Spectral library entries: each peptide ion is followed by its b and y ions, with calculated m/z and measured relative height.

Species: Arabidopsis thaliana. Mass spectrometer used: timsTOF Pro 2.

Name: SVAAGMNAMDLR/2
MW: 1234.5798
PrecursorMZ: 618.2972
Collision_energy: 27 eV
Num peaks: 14
258.145 54 b3
288.203 43 y2
329.182 85 b4
386.203 61 b5
403.230 49 y3
517.244 51 b6
534.270 46 y4
605.308 54 y5
702.324 44 b8
719.350 29 y6
850.391 55 y7
907.412 100 y8
978.450 30 y9
1049.487 42 y10

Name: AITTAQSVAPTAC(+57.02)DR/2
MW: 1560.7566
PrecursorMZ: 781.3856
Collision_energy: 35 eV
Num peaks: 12
458.261 55 b5
521.214 42 y4
673.352 29 b7
719.314 72 y6
772.420 82 b8
790.351 100 y7
843.457 40 b9
889.420 43 y8
976.452 42 y9
1104.510 21 y10
1175.547 40 y11
1377.643 45 y13

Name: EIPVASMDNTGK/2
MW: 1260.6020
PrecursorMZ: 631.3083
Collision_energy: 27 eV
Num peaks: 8
305.182 49 y3
419.225 81 y4
510.292 100 b5
534.252 70 y5
752.324 80 y7
823.361 73 y8
922.430 48 y9
1019.483 62 y10

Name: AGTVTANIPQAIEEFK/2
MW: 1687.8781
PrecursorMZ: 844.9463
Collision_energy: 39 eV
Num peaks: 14
230.114 59 b3
430.230 88 b5
552.266 84 y4
615.310 100 b7
665.350 64 y5
728.394 46 b8
736.388 49 y6
864.446 67 y7
953.505 17 b10
961.499 61 y8
1074.583 19 y9
1188.626 43 y10
1259.663 38 y11
1360.711 85 y12

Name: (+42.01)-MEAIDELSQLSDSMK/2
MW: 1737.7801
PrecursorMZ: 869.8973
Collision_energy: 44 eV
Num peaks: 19
278.153 47 y2
303.101 65 b2
365.185 44 y3
374.138 34 b3
480.212 71 y4
487.222 43 b4
567.244 47 y5
602.249 57 b5
680.328 100 y6
731.292 48 b6
808.387 14 y7
844.376 59 b7
895.419 74 y8
1008.503 38 y9
1137.546 80 y10
1172.550 37 b10
1252.573 48 y11
1365.657 54 y12
1436.694 37 y13